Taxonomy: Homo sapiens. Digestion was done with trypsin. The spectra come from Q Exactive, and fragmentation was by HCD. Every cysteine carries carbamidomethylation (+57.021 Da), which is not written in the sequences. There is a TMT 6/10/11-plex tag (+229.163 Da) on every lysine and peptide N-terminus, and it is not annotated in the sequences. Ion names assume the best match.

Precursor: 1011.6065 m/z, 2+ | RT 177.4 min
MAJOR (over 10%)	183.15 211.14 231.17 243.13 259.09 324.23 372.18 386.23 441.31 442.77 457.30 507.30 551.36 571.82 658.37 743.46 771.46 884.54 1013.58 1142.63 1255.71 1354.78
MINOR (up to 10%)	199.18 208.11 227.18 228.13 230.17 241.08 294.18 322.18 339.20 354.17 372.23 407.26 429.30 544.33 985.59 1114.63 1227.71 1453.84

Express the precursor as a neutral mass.
2021.198 Da, i.e. (m/z − 1.00728) × 2.

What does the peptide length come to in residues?
Length: 17 residues.

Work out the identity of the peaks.
231.17 y2+ +LV
441.31 y4+ +PL
457.30 b3+ +GGI
544.33 b4+ +S
658.37 b5+ +N
771.46 b6+ +I
884.54 b7+ +L
1013.58 b8+ +E
1142.63 b9+ +E
1255.71 b10+ +L
1354.78 b11+ +V
1453.84 b12+ +V
429.30 a3+
743.46 a6+
985.59 a8+
1114.63 a9+
1227.71 a10+
183.15 internal PL-CO
199.18 internal IL-CO
211.14 internal PL
227.18 internal IL
228.13 internal NI
241.08 internal EE-H2O
243.13 internal LE
259.09 internal EE
324.23 internal PLL
339.20 internal QPL
354.17 internal LEE-H2O
372.18 internal LEE
230.17 intact tag

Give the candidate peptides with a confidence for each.
1) GGISNILEELVVQPLLV (0.99)

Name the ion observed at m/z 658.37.
The ion observed at m/z 658.37 is b5+. It represents the first 5 residues (GGISN), charge 1+.

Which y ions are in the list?
y2 and y4.

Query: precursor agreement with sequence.
The deviation from the calculated m/z of 1011.6060 is +0.5 ppm.